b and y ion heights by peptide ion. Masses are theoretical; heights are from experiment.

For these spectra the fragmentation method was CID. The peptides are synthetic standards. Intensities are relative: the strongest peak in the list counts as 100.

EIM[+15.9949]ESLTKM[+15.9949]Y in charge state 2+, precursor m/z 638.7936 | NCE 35
mz:182.081 int:12 (y1+)
mz:243.134 int:8 (b2+)
mz:329.117 int:100 (y2+)
mz:390.169 int:14 (b3+)
mz:444.213 int:1 (y7++)
mz:457.212 int:95 (y3+)
mz:474.739 int:8 (b8++)
mz:517.730 int:49 (y8++)
mz:519.212 int:10 (b4+)
mz:548.257 int:75 (b9++)
mz:558.259 int:94 (y4+)
mz:574.272 int:11 (y9++)
mz:671.343 int:36 (y5+)
mz:719.328 int:14 (b6+)
mz:758.375 int:46 (y6+)
mz:820.376 int:31 (b7+)
mz:887.418 int:46 (y7+)
mz:948.471 int:62 (b8+)
mz:1034.453 int:19 (y8+)
mz:1095.506 int:29 (b9+)

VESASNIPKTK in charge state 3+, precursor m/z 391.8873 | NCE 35
mz:229.118 int:15 (b2+)
mz:429.756 int:4 (y8++)
mz:473.272 int:2 (y9++)
mz:473.308 int:100 (y4+)
mz:537.793 int:16 (y10++)
mz:588.262 int:2 (b6+)

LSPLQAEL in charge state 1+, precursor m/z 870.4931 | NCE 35
mz:460.240 int:3 (y4+)
mz:539.319 int:18 (b5+)
mz:610.356 int:10 (b6+)
mz:670.377 int:100 (y6+)
mz:739.398 int:32 (b7+)
mz:757.409 int:2 (y7+)

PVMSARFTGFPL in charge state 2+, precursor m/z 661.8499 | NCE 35
mz:229.155 int:34 (y2+)
mz:328.169 int:5 (b3+)
mz:376.223 int:3 (y3+)
mz:395.207 int:3 (b7++)
mz:415.201 int:4 (b4+)
mz:419.235 int:2 (y7++)
mz:433.245 int:4 (y4+)
mz:445.731 int:3 (b8++)
mz:474.242 int:2 (b9++)
mz:486.238 int:3 (b5+)
mz:498.269 int:2 (y9++)
mz:534.292 int:11 (y5+)
mz:547.776 int:14 (b10++)
mz:596.303 int:23 (b11++)
mz:613.324 int:18 (y11++)
mz:642.339 int:3 (b6+)
mz:681.361 int:2 (y6+)
mz:789.408 int:4 (b7+)
mz:837.462 int:4 (y7+)
mz:890.455 int:12 (b8+)
mz:908.499 int:3 (y8+)
mz:947.477 int:7 (b9+)
mz:995.531 int:9 (y9+)
mz:1094.545 int:100 (b10+)
mz:1126.571 int:17 (y10+)

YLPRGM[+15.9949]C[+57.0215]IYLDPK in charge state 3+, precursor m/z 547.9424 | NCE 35
mz:244.166 int:8 (y2+)
mz:277.155 int:7 (b2+)
mz:504.244 int:4 (b8++)
mz:530.309 int:2 (b4+)
mz:585.775 int:2 (b9++)
mz:635.340 int:3 (y5+)
mz:642.317 int:1 (b10++)
mz:683.336 int:100 (y11++)
mz:699.831 int:21 (b11++)

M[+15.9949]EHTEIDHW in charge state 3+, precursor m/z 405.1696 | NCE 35
mz:205.097 int:56 (y1+)
mz:229.095 int:6 (y3++)
mz:258.100 int:9 (b4++)
mz:277.085 int:25 (b2+)
mz:285.637 int:38 (y4++)
mz:322.621 int:34 (b5++)
mz:342.156 int:16 (y2+)
mz:350.158 int:12 (y5++)
mz:379.163 int:9 (b6++)
mz:414.144 int:12 (b3+)
mz:436.676 int:9 (b7++)
mz:457.183 int:100 (y3+)
mz:469.212 int:25 (y7++)
mz:505.206 int:91 (b8++)
mz:515.192 int:41 (b4+)
mz:533.733 int:22 (y8++)
mz:570.267 int:88 (y4+)
mz:644.234 int:9 (b5+)
mz:699.310 int:6 (y5+)
mz:872.345 int:6 (b7+)

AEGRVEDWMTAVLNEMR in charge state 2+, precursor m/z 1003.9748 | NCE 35
mz:306.159 int:4 (y2+)
mz:414.210 int:4 (b4+)
mz:513.278 int:1 (b5+)
mz:532.765 int:1 (y9++)
mz:549.245 int:2 (y4+)
mz:625.805 int:1 (y10++)
mz:642.321 int:8 (b6+)
mz:662.329 int:5 (y5+)
mz:729.856 int:1 (b13++)
mz:757.348 int:71 (b7+)
mz:761.397 int:5 (y6+)
mz:832.435 int:5 (y7+)
mz:851.399 int:2 (b15++)
mz:875.424 int:2 (y14++)
mz:903.935 int:100 (y15++)
mz:916.919 int:2 (b16++)
mz:933.482 int:6 (y8+)
mz:943.427 int:4 (b8+)
mz:968.456 int:2 (y16++)
mz:1064.523 int:7 (y9+)
mz:1074.467 int:3 (b9+)
mz:1175.515 int:1 (b10+)
mz:1246.552 int:10 (b11+)
mz:1250.602 int:98 (y10+)
mz:1345.620 int:5 (b12+)
mz:1365.629 int:10 (y11+)
mz:1458.705 int:3 (b13+)
mz:1494.672 int:3 (y12+)
mz:1572.748 int:2 (b14+)
mz:1593.740 int:5 (y13+)
mz:1701.790 int:8 (b15+)
mz:1832.831 int:3 (b16+)

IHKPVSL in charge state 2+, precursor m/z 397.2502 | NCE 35
mz:132.102 int:3 (y1+)
mz:219.134 int:10 (y2+)
mz:251.150 int:38 (b2+)
mz:288.187 int:1 (b5++)
mz:318.202 int:2 (y3+)
mz:331.703 int:11 (b6++)
mz:340.708 int:100 (y6++)
mz:379.245 int:21 (b3+)
mz:415.255 int:4 (y4+)
mz:543.350 int:53 (y5+)
mz:575.366 int:10 (b5+)
mz:662.398 int:5 (b6+)
mz:680.409 int:7 (y6+)